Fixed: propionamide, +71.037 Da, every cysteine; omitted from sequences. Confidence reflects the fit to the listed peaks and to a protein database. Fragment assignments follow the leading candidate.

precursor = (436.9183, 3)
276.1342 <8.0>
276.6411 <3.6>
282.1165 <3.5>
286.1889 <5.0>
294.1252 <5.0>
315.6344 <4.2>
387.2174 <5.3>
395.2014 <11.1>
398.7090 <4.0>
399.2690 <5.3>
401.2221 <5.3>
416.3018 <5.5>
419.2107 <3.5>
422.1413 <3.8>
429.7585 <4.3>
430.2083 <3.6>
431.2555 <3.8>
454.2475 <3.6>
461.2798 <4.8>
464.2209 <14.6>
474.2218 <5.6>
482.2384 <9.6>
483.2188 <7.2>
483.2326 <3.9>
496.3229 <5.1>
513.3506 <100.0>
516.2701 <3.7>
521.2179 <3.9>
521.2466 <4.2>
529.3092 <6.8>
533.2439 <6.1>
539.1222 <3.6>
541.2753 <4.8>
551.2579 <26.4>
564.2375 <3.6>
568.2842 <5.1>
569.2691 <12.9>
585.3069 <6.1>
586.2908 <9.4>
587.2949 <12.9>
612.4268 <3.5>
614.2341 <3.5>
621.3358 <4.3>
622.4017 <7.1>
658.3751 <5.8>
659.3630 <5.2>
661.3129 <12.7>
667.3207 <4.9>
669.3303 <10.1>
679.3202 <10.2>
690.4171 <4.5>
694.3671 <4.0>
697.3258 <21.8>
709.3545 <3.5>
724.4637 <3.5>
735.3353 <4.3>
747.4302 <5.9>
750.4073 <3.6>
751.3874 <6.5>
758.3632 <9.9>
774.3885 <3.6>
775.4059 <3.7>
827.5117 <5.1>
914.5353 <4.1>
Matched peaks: none
ID: not identified
Observed mass: 1307.733 Da

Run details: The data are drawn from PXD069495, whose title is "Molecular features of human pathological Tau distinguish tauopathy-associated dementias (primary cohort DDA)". Species sampled: Homo sapiens. Sample conditions: material: cerebral cortex; clinical group: chronic traumatic encephalopathy; extract: sarkosyl-insoluble fraction. Enzymatic digestion was performed using trypsin. Instrument = timsTOF Pro.